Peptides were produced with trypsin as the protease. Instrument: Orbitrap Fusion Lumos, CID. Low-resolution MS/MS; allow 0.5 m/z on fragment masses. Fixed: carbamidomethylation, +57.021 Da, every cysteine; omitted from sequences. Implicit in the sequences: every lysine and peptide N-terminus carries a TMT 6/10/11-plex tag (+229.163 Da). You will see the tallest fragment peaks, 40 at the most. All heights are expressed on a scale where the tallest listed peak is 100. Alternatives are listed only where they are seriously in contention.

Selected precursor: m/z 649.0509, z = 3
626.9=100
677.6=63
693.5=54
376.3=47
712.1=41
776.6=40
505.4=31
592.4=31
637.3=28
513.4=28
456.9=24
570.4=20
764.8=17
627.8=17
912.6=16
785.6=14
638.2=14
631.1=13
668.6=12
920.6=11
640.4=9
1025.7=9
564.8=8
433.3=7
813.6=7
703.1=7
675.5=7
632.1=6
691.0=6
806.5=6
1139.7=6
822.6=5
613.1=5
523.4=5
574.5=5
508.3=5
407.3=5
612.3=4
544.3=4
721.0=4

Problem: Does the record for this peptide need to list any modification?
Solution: No.

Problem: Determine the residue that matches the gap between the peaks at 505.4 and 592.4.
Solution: Measured gap 87.0 versus residue mass 87.0: a match to serine (S).

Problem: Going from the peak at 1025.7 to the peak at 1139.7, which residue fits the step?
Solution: The gap equals 114.0 and corresponds to asparagine (N), which has a residue mass of 114.0.

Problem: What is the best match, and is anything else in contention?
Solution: NLSPTAVINITSEK
ID confidence: confident
Lower-ranked matches: none close

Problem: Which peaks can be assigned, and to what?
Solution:
  626.9 b10++
  677.6 b11++
  693.5 y4+
  376.3 y1+
  712.1 b12-H2O++
  776.6 b13-H2O++
  505.4 y2+
  592.4 y3+
  513.4 b8++
  456.9 b7++
  570.4 b9++
  912.6 b7+
  785.6 b13++
  668.6 b11-H2O++
  920.6 y6+
  1025.7 b8+
  813.6 b6+
  675.5 y4-H2O+
  806.5 y5+
  1139.7 b9+
  574.5 y3-H2O+
  508.3 y7-H2O++
  407.3 b6++
  544.3 b3+
  721.0 b12++